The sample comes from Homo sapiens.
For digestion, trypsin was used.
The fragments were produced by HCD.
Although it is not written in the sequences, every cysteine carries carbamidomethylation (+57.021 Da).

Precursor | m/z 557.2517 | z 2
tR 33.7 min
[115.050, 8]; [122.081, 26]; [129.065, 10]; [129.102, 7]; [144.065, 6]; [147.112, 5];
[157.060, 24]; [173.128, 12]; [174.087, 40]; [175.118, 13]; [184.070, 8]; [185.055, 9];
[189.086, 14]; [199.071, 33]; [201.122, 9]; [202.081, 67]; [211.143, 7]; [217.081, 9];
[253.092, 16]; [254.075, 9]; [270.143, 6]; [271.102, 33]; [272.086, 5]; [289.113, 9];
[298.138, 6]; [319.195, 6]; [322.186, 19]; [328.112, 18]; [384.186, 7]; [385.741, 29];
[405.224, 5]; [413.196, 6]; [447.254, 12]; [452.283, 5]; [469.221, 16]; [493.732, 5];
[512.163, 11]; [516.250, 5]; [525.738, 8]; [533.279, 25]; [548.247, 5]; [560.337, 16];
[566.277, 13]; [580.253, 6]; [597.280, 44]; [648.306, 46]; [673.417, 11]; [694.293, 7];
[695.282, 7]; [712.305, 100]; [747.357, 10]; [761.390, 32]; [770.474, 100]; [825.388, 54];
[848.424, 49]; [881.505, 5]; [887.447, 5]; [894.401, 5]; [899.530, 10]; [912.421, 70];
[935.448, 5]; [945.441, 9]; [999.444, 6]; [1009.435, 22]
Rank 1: NSSLDQM[Oxidation]FR
Est. probability: 99%
Also possible: none
Modified residues: oxidation on M7; Formula: C45H72N14O17S; Protein match: Dexamethasone-induced Ras-related protein 1 (RASD1, Q9Y272); Protein positions: 181-189
Labelled peaks:
712.305: y5+
912.421: y7+
202.081: b2+
825.388: y6+
848.424: y7-CH4SO+
648.306: y5-CH4SO+
597.280: y4+
174.087: a2+
271.102: b3-H2O+
761.390: y6-CH4SO+
533.279: y4-CH4SO+
322.186: y2+
469.221: y3+
175.118: y1+
173.128: internal-SL-CO
185.055: b2-NH3+
289.113: b3+
201.122: internal-SL
184.070: b2-H2O+
694.293: y5-H2O+
384.186: b4-H2O+
695.282: y5-NH3+
999.444: y8+
580.253: y4-NH3+
413.196: y6++
405.224: y3-CH4SO+
548.247: prec-H2O++
272.086: b3-NH3+
935.448: y8-CH4SO+